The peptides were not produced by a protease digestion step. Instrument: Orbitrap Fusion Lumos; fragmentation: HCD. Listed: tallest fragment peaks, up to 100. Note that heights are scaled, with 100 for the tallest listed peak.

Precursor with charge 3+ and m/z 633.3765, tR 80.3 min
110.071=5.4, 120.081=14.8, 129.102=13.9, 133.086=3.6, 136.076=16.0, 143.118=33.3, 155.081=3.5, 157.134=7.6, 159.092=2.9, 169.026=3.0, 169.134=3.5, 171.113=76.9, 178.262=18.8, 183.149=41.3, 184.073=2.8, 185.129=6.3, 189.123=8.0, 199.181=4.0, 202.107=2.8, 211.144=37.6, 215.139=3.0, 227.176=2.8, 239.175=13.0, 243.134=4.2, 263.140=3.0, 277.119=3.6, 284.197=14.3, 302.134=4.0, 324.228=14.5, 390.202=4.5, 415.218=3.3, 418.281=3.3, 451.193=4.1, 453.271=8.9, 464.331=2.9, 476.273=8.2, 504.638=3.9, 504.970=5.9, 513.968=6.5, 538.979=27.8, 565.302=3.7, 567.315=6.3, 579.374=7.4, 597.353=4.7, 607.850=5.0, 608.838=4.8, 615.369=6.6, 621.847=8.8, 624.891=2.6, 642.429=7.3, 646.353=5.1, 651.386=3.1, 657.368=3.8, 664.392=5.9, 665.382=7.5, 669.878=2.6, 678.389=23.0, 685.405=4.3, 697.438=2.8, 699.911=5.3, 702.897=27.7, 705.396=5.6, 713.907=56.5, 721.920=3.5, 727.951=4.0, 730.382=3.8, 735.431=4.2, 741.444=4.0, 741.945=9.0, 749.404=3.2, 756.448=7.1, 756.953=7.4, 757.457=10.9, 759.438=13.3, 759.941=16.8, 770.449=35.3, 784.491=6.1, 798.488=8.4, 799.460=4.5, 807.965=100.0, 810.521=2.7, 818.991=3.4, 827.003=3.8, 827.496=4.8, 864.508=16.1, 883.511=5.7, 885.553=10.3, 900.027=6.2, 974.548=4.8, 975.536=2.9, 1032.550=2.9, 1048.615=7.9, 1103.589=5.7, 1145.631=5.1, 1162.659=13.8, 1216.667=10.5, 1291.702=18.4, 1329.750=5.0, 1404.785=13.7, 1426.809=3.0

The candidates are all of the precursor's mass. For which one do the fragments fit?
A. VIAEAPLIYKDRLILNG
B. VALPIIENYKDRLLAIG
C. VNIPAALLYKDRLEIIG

Answer: B
Ion matches (b and y): 6 for A, 16 for B and 2 for C.

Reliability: very high
Interpreted peaks:
- Imm-Y, 136.076
- a(2), 143.118
- b(2), 171.113
- y(2), 189.123
- b(3), 284.197
- int LPI, 324.228
- int PIIE, 453.271
- y(14)^3+, 538.979
- int PIIEN, 567.315
- y(6), 642.429
- y(11)^2+, 646.353
- y(12)^2+, 702.897
- int PIIENY, 730.382
- y(7), 757.457
- y(13)^2+, 759.438
- y(13)^2+ 13C, 759.941
- y(14)^2+, 807.965
- y(15)^2+, 864.508
- y(8), 885.553
- y(16)^2+, 900.027
- y(9), 1048.615
- y(10)-17, 1145.631
- y(10), 1162.659
- y(11), 1291.702
- y(12), 1404.785